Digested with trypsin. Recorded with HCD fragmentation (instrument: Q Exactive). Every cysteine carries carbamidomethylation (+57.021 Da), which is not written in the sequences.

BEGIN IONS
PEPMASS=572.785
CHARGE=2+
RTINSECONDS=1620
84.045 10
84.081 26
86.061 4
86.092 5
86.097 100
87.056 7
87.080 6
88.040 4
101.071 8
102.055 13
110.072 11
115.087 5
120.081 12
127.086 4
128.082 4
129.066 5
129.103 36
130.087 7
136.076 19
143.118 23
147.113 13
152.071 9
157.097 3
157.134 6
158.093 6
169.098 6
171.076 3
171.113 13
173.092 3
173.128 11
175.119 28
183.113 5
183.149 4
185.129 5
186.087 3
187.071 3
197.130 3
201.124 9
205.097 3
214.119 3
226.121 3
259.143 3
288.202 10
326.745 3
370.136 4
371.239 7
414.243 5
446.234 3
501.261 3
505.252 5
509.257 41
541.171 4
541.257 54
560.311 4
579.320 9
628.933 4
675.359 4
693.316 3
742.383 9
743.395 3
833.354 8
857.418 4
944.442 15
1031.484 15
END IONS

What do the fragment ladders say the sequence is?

The uncharged mass of the precursor at m/z 572.785 (2+) is 1143.555 Da.

y series from the C-terminal end, starting value H2O + H+ (19.018):
y1 175.119: +156.101 = R
y 579.320: +404.201 = residues left unassigned
y 742.383: +163.063 = Y
y 857.418: +115.035 = D
y 944.442: +87.024 = S
y 1031.484: +87.042 = S
Final y -> MH+: 113.08 = L/I

Combined: LSSDY<gap 404.201>R. These steps give only the mass of each gap. L stands for leucine or isoleucine, which have the same mass.

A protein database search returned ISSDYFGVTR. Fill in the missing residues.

404.201 Da is FGVT, whose residues add up to 404.206.
Calculated mass 1143.556 Da; observed 1143.555 Da.

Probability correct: 0.99
Interpreted peaks:
175.119	y1 +R
579.320	y5
742.383	y6 +Y
857.418	y7 +D
944.442	y8 +S
1031.484	y9 +S
201.124	b2 +IS
158.093	y1-NH3
259.143	y2-NH3
414.243	y4-H2O
183.113	b2-H2O
173.128	a2
86.097	imm. L/I
88.040	imm. D
120.081	imm. F
136.076	imm. Y